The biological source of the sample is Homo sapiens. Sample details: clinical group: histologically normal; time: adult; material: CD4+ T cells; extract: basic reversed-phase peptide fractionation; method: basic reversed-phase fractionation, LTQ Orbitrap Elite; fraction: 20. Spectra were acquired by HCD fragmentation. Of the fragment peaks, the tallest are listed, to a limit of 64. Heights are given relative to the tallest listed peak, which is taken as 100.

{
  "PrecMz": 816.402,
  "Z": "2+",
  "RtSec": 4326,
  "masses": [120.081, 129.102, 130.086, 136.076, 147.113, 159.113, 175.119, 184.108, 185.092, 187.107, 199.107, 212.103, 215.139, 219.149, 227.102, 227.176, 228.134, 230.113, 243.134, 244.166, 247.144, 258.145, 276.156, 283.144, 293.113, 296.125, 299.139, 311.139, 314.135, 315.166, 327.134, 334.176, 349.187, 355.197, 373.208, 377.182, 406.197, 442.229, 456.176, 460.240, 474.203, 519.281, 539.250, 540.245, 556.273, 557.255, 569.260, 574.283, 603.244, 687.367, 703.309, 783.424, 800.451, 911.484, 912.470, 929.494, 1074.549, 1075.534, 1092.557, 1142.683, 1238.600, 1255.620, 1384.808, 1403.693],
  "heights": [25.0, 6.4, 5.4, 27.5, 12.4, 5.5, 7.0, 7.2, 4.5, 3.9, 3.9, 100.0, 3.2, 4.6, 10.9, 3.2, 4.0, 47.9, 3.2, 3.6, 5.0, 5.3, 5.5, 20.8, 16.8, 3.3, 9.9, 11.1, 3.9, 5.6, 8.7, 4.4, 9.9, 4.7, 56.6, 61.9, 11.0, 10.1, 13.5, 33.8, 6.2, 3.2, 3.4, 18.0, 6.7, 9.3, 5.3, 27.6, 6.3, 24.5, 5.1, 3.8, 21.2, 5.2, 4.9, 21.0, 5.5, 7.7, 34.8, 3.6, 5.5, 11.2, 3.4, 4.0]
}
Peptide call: (+43.01)-SVFYYEILNSPEK (firm, 99%)
Mods: carbamylation on the N-terminus | Molecular formula: C76H110N16O24 | Intensity explained: 95% | Bond coverage: 11 of 12 | Order not fixed by the main ion series: S1-V2
Fragment annotation:
147.113  y1
276.156  y2
373.208  y3
460.240  y4
574.283  y5
687.367  y6
800.451  y7
929.494  y8
1092.557  y9
1255.620  y10
230.113  b2
377.182  b3
540.245  b4
703.309  b5
129.102  y1-H2O
130.086  y1-NH3
258.145  y2-H2O
355.197  y3-H2O
442.229  y4-H2O
556.273  y5-H2O
557.255  y5-NH3
783.424  y7-NH3
911.484  y8-H2O
912.470  y8-NH3
1074.549  y9-H2O
1075.534  y9-NH3
1238.600  y10-NH3
212.103  b2-H2O
349.187  a3
185.092  internal SP
199.107  internal PE-CO
215.139  internal EI-CO
219.149  internal VF-CO
227.102  internal PE
227.176  internal IL
228.134  internal LN
243.134  internal EI
247.144  internal VF
283.144  internal FY-CO
293.113  internal YE
296.125  internal SPE-H2O
299.139  internal YY-CO
311.139  internal FY
314.135  internal SPE
315.166  internal LNS
327.134  internal YY
406.197  internal YEI
456.176  internal YYE
474.203  internal FYY
519.281  internal YEIL
569.260  internal YYEI
603.244  internal FYYE
120.081  immonium F
136.076  immonium Y